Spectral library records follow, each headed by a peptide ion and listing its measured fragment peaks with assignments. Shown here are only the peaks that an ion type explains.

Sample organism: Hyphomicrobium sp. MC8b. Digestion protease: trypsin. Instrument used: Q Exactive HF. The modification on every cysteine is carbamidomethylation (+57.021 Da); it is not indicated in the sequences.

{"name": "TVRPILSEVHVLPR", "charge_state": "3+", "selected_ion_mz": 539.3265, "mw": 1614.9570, "ms2": [[158.092,9,"y1-NH3"],[173.128,24,"a2"],[175.119,29,"y1"],[183.149,10,"internal PI-CO"],[201.123,9,"b2"],[209.139,23,"internal VH-CO"],[211.145,9,"internal PI"],[237.135,30,"internal VH"],[255.145,33,"y2-NH3"],[272.171,34,"y2"],[311.195,56,"y5(2+)"],[350.218,8,"internal HVL"],[357.225,20,"b3"],[368.231,9,"y3-NH3"],[385.255,40,"y3"],[484.324,100,"y4"],[567.362,21,"b5"],[621.384,53,"y5"],[680.443,10,"b6"],[720.450,10,"y6"],[749.462,11,"b7-H2O"],[767.475,17,"b7"],[868.524,46,"a8"],[896.519,96,"b8"],[936.530,9,"y8"],[967.598,23,"a9"],[995.584,27,"b9"]]}
Posterior probability: 0.99

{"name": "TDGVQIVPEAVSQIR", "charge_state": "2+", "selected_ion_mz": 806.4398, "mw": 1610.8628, "ms2": [[129.102,22,"internal GV-CO"],[157.096,4,"internal GV"],[171.112,5,"internal AV"],[175.119,15,"y1"],[214.155,6,"internal QI-CO"],[217.081,10,"b2"],[242.149,5,"internal QI"],[272.123,6,"internal DGV"],[274.102,19,"b3"],[285.155,8,"internal GVQ"],[345.175,10,"a4"],[373.171,8,"b4"],[483.222,5,"b5-H2O"],[614.313,5,"b6"],[673.399,11,"y6"],[882.467,5,"y8-NH3"],[899.494,100,"y8"],[998.562,33,"y9"],[1111.652,17,"y10"],[1222.682,5,"y11-NH3"],[1239.705,13,"y11"]]}
Posterior probability: 0.99

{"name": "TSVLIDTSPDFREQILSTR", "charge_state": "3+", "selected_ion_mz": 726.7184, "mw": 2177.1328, "ms2": [[161.092,15,"a2"],[171.076,19,"b2-H2O"],[175.119,28,"y1"],[185.165,12,"internal VL-CO"],[189.087,24,"b2"],[199.180,14,"internal LI-CO"],[213.160,8,"internal VL"],[227.175,7,"internal LI"],[229.118,7,"internal ID"],[270.144,80,"b3-H2O"],[288.155,38,"b3"],[363.198,7,"y3"],[401.237,12,"b4"],[476.285,8,"y4"],[575.322,100,"y9(2+)"],[681.365,14,"y11(2+)"],[724.871,14,"y12(2+)"],[766.392,7,"y13-H2O(2+)"],[775.402,87,"y13(2+)"],[823.914,7,"y14-H2O(2+)"],[824.401,10,"y14-NH3(2+)"],[832.914,55,"y14(2+)"],[846.473,10,"y7"],[889.456,61,"y15(2+)"],[937.489,7,"y16-NH3(2+)"],[946.000,40,"y16(2+)"],[995.540,7,"y17(2+)"],[1132.603,7,"y9-NH3"],[1344.699,12,"y11-NH3"]]}
Posterior probability: 0.99

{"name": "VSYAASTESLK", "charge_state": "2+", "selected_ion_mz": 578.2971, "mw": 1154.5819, "ms2": [[84.081,22,"imm(K-NH3)"],[86.097,33,"imm(L/I)"],[129.102,22,"y1-H2O"],[130.086,7,"y1-NH3"],[136.076,100,"imm(Y)"],[147.113,13,"y1"],[159.114,19,"a2"],[169.097,5,"b2-H2O"],[187.108,5,"b2"],[207.113,16,"internal YA-CO"],[223.109,16,"internal SY-CO"],[235.108,7,"internal YA"],[251.104,5,"internal SY"],[332.161,5,"b3-H2O"],[347.230,14,"y3"],[664.354,7,"y6"],[735.387,18,"y7"],[806.425,17,"y8"]]}
Posterior probability: 0.99